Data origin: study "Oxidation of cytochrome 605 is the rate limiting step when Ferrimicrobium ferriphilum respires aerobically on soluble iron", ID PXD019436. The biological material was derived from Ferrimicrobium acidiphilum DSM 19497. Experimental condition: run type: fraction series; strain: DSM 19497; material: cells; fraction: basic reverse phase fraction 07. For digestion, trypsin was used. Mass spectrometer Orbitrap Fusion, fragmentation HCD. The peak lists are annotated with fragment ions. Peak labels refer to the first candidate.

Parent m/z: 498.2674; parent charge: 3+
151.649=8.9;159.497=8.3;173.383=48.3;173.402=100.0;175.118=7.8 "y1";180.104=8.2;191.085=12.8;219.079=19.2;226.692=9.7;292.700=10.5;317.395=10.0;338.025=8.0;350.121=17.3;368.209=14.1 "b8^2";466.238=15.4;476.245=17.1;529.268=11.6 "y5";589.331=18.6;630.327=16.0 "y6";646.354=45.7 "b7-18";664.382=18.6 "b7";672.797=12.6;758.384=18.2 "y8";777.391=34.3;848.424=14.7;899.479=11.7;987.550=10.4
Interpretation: HVVGGTLAGATGAEPR - 0.80
Precursor neutral mass: 1491.780 Da